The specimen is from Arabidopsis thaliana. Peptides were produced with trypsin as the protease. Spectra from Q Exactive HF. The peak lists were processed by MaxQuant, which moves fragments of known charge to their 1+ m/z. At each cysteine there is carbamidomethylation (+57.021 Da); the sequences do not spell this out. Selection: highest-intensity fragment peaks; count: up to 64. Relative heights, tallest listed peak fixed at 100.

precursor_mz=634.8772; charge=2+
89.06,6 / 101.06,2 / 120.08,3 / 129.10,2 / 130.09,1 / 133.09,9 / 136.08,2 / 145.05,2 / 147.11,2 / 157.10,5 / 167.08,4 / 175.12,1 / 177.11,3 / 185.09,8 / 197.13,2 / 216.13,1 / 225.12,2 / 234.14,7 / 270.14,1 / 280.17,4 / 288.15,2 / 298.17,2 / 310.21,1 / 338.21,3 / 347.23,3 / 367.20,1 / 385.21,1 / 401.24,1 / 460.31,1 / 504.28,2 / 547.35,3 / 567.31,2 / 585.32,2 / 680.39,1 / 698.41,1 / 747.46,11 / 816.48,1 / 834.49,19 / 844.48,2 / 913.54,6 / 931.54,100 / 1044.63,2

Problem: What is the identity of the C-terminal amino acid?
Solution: Lysine, K.

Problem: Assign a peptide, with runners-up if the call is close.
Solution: [-17.0265]-QLLPSLSSLLSK
Probability: 99%
Could also be: nothing close

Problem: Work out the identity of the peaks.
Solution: [(147.11, "y1"), (234.14, "y2"), (347.23, "y3"), (460.31, "y4"), (547.35, "y5"), (747.46, "y7"), (834.49, "y8"), (931.54, "y9"), (1044.63, "y10"), (225.12, "b2"), (338.21, "b3"), (129.10, "y1-18"), (130.09, "y1-17"), (216.13, "y2-18"), (816.48, "y8-18"), (913.54, "y9-18"), (504.28, "b5-18"), (197.13, "a2"), (310.21, "a3"), (157.10, "PS-28 internal"), (167.08, "PS-18 internal"), (185.09, "PS internal"), (270.14, "SLS-18 internal"), (280.17, "LPS-18 internal"), (288.15, "SLS internal"), (298.17, "LPS internal"), (385.21, "PSLS internal"), (401.24, "LSSL internal"), (585.32, "PSLSSL internal")]